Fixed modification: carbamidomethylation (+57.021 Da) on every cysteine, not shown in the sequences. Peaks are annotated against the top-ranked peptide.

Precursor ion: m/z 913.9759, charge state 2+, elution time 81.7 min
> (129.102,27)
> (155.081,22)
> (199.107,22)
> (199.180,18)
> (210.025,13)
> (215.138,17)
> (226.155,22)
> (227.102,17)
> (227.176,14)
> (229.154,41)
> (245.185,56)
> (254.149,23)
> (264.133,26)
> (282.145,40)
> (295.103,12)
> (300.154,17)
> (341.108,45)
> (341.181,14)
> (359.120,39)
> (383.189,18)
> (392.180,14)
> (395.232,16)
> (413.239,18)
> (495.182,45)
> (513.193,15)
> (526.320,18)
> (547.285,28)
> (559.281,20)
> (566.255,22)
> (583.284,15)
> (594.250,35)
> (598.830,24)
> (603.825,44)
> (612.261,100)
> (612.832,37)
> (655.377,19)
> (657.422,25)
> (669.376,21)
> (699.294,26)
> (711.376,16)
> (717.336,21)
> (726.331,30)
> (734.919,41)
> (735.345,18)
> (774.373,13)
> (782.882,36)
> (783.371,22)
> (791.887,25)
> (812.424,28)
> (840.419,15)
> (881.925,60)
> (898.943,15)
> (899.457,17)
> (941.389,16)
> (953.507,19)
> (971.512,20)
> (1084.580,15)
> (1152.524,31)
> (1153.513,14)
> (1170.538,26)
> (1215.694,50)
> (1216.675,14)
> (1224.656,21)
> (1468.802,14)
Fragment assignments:
245.185 y(2)
657.422 y(6)
1215.694 y(11)
734.919 y(14)²⁺
359.120 b(4)
513.193 b(6)
612.261 b(7)
699.294 b(8)
941.389 b(10)
1170.538 b(12)
735.345 b(15)²⁺
791.887 b(16)²⁺
227.176 y(2)-H2O
812.424 y(16)-NH3²⁺
341.108 b(4)-H2O
495.182 b(6)-H2O
594.250 b(7)-H2O
1152.524 b(12)-H2O
1153.513 b(12)-NH3
782.882 b(16)-H2O²⁺
783.371 b(16)-NH3²⁺
155.081 internal PG
199.107 internal TP
215.138 internal TI
254.149 internal PGV
282.145 internal TPT-H2O
300.154 internal TPT
341.181 internal PGVS
413.239 internal PTTI
526.320 internal PTTIL
583.284 internal PGVSNQ
ID: EGGDPGVSNQKTPTTILL
Est. probability: 90%
Molecular formula: C78H131N21O29
Calculated mass: 1825.9422 Da
Mass error: -2.7 ppm
Cleavages seen: 8 of 17
Organism: Homo sapiens
Measured neutral mass: 1825.937 Da

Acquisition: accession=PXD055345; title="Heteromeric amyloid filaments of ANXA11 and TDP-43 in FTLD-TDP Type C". The analysed material came from Homo sapiens. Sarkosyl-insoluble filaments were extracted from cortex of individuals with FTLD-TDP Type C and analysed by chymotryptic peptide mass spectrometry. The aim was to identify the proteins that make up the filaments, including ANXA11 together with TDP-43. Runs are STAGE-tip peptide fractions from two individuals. Conditions of this sample: material: prefrontal cortex, sarkosyl-insoluble filament extract; clinical group: FTLD-TDP type C; extract: sarkosyl-insoluble, chymotrypsin digest; fraction: 2. Protease for the digest: chymotrypsin. MS instrument: Q Exactive Plus | fragmentation: HCD.